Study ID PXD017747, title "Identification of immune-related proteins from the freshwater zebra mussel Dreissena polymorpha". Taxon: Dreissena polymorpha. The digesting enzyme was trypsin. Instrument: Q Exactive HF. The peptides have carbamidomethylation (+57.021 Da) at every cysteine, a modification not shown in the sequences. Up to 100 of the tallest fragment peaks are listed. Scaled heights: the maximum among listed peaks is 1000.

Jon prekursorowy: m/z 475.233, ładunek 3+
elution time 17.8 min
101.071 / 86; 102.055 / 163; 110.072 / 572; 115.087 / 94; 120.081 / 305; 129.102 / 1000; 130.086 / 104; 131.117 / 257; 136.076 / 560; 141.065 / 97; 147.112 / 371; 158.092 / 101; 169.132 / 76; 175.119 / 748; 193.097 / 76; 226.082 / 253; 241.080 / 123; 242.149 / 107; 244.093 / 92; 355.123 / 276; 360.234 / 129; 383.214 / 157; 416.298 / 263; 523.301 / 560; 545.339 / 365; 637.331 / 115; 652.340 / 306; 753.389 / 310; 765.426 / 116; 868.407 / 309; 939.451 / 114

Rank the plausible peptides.
IQENADTEYGKR
Certainty: confident, 99%

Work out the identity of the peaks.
[(175.119, "y1"), (360.234, "y3"), (523.301, "y4"), (652.340, "y5"), (753.389, "y6"), (868.407, "y7"), (939.451, "y8"), (242.149, "b2"), (158.092, "y1-NH3"), (101.071, "Imm-Q"), (102.055, "Imm-E"), (136.076, "Imm-Y")]

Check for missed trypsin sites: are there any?
1 (after K11).